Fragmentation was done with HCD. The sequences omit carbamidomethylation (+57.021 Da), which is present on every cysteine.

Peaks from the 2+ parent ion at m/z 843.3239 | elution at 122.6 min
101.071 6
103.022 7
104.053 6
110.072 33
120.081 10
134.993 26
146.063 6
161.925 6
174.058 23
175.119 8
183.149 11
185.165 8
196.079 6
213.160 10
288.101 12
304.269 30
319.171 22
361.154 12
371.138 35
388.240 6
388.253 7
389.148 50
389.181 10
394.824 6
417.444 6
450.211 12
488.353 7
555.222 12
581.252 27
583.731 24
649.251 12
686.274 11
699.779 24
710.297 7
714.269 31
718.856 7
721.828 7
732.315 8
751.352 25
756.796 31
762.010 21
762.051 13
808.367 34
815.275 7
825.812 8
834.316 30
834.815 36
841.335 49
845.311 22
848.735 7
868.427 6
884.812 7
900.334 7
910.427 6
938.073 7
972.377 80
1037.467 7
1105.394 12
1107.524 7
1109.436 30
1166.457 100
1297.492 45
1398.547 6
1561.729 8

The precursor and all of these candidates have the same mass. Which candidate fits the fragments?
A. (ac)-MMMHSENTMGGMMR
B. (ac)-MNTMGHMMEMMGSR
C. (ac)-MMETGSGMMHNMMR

Option B: (ac)-MNTMGHMMEMMGSR. b and y ions matched to peaks: 3 for A, 22 for B and 3 for C.

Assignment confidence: 99%
Annotated peaks: imm(M) 104.053; imm(H) 110.072; a1 146.063; b1 174.058; y1 175.119; b2 288.101; y3 319.171; a3 361.154; b3-H2O 371.138; b3 389.148; y4 450.211; y9++ 555.222; y5 581.252; y10++ 583.731; y11++ 649.251; a6 686.274; y12++ 699.779; y6 710.297; b6 714.269; y13++ 756.796; prec-H2O++ 834.316; prec-NH3++ 834.815; y7 841.335; b7 845.311; y8 972.377; b9 1105.394; y9 1109.436; y10 1166.457; y11 1297.492; y12 1398.547